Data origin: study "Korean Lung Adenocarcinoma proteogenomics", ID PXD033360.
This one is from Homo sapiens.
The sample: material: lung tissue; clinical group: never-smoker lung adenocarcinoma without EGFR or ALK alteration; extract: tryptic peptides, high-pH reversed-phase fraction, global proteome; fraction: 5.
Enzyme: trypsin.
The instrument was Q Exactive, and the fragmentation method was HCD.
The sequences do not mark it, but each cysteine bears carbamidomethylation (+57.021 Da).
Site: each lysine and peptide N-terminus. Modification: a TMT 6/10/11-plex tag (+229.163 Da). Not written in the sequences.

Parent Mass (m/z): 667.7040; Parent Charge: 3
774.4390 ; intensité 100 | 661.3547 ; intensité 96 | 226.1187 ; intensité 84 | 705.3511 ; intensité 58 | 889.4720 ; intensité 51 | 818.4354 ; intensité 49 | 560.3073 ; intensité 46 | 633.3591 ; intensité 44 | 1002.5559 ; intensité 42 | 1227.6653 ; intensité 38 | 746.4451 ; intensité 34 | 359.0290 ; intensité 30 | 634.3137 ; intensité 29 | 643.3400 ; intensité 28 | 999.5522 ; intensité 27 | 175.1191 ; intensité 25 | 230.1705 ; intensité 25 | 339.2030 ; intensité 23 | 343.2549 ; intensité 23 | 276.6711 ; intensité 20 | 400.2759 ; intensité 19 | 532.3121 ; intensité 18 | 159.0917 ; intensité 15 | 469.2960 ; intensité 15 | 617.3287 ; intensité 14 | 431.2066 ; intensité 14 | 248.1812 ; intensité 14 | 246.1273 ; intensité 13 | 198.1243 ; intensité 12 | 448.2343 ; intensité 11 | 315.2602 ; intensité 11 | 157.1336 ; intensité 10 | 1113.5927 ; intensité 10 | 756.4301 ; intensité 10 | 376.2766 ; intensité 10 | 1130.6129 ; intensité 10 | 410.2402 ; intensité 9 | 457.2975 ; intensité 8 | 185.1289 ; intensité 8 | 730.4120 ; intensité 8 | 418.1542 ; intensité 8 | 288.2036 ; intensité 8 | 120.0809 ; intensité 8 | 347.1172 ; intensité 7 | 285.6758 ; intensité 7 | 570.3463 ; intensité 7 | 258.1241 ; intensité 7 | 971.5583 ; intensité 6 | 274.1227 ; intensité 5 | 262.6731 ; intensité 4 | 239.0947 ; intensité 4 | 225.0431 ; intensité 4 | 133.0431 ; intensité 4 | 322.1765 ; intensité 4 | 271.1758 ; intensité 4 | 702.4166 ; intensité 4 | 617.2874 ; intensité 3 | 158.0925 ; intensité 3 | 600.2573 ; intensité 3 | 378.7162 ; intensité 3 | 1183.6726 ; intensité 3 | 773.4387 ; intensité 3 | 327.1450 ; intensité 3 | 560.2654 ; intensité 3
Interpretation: LGCTLPQLAIAWCLR (0.99)
Formula: C87[13C]4H150N23[15N]O22S2; Error: -0.0 ppm; Share of listed intensity explained: 86%; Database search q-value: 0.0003; Protein match: Voltage-gated potassium channel subunit beta-2 (KCNAB2, Q13303); Protein positions: 299-313; Species: Homo sapiens; Measured neutral mass: 2000.090 Da; Stretches of unproven order: none
Annotation: 133.0431 -> imm(C(cam)), 157.1336 -> int. LA-CO, 158.0925 -> y1-NH3, 159.0917 -> imm(W), 175.1191 -> y1, 185.1289 -> int. LA, 198.1243 -> int. PQ-CO, 226.1187 -> int. PQ, 230.1705 -> tag ion, 246.1273 -> int. CL-CO, 258.1241 -> int. AW, 271.1758 -> y2-NH3, 274.1227 -> int. CL, 288.2036 -> y2, 315.2602 -> a1, 339.2030 -> int. LPQ, 343.2549 -> b1, 347.1172 -> int. WC, 400.2759 -> b2, 410.2402 -> int. PQLA, 418.1542 -> int. AWC, 431.2066 -> y3-NH3, 448.2343 -> y3, 532.3121 -> a3, 560.3073 -> b3, 617.2874 -> y4-NH3, 633.3591 -> a4, 634.3137 -> y4, 643.3400 -> b4-H2O, 661.3547 -> b4, 705.3511 -> y5, 746.4451 -> a5, 756.4301 -> b5-H2O, 774.4390 -> b5, 818.4354 -> y6, 889.4720 -> y7, 971.5583 -> a7, 999.5522 -> b7, 1002.5559 -> y8, 1113.5927 -> y9-NH3, 1130.6129 -> y9, 1183.6726 -> b9, 1227.6653 -> y10